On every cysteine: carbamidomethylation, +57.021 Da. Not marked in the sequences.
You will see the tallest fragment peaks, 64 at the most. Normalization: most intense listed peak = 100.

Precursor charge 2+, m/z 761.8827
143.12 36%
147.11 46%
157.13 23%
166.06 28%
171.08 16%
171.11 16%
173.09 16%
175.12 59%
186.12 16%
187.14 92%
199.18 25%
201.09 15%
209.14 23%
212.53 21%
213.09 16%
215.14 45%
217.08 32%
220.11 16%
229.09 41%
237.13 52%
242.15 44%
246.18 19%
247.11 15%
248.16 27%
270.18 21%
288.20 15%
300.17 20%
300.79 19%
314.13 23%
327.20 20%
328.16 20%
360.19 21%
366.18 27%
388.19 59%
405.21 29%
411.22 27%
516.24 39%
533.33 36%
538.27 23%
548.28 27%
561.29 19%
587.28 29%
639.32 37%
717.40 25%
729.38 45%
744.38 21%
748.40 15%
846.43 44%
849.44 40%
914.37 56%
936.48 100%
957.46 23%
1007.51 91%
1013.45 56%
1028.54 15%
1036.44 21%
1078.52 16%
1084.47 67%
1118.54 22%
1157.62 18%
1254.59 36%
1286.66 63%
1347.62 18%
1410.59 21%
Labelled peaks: {"147.11": "y1 +K", "248.16": "y2 +T", "411.22": "y3 +Y", "548.28": "y4 +H", "748.40": "y6 +SL", "849.44": "y7 +T", "936.48": "y8 +S", "1007.51": "y9 +A", "388.19": "b3 +[Gln->pyro-Glu]-QYL", "516.24": "b4 +Q", "587.28": "b5 +A", "1118.54": "y10-NH3", "957.46": "b9-H2O", "247.11": "a2", "360.19": "a3", "405.21": "internal-YLQ"}
Sequences that fit:
* [Gln->pyro-Glu]-QYLQASTSLHYTK, probability 99%
Molecular formula: C69H103N17O22
Calculated mass: 1521.7464 Da
Mass error: +2.9 ppm
Share of listed intensity explained: 30%
Bonds covered: 9 of 12
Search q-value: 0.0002
Source protein: Apolipoprotein B-100 (Apob, Q7TMA5)
Residues: 3658-3670
Observed mass: 1521.751 Da

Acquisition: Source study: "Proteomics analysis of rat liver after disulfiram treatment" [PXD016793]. Species: Rattus norvegicus. Sample details: strain: Sprague-Dawley; material: liver; treatment: none (standard diet alone); dose: 0 mg/kg body weight; medium: standard diet; time: 12 weeks. Proteolysis was carried out with trypsin. The instrument in this experiment was Q Exactive; ions were fragmented by HCD.